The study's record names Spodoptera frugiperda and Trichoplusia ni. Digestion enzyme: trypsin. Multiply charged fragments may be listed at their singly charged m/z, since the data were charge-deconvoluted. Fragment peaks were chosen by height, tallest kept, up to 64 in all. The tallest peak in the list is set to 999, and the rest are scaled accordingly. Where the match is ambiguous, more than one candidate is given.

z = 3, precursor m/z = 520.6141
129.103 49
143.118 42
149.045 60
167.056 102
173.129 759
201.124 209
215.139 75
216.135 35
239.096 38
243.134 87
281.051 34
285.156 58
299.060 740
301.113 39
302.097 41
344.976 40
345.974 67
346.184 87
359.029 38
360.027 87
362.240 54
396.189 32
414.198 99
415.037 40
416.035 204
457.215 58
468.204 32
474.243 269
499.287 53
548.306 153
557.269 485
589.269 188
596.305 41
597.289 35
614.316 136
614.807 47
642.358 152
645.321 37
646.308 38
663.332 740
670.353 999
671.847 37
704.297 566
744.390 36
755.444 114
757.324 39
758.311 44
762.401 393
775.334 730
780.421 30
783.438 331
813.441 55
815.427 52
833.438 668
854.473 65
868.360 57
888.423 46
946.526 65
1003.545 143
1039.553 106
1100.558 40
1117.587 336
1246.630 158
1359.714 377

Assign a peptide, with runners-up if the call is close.
1) TVIENGIAVN(+0.98)GESKK [0.99]

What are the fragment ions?
y1-H2O at 129.103, a2 at 173.129, b2 at 201.124, int(IE-CO) at 215.139, int(SK) at 216.135, int(IE) at 243.134, int(NGI) at 285.156, int(ENG) at 301.113, int(N(+0.98)GE) at 302.097, y3 at 362.240, int(IENG) at 414.198, y5 at 548.306, b6-H2O at 596.305, b6-NH3 at 597.289, b6 at 614.316, y12-H2O++ at 614.807, y6-H2O at 645.321, y6-NH3 at 646.308, y6 at 663.332, y13-NH3++ at 671.847, y7-H2O at 744.390, y7 at 762.401, b8-H2O at 780.421, y8-H2O at 815.427, y8 at 833.438, y9 at 946.526, y10 at 1003.545, y11-NH3 at 1100.558, y11 at 1117.587, y12 at 1246.630, y13 at 1359.714

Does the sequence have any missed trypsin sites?
1 missed, following K14.

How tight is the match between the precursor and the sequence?
That is an error of +0.1 ppm, since the calculated m/z is 520.6140.

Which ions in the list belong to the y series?
y3, y5, y6, y7, y8, y9, y10, y11, y12 and y13.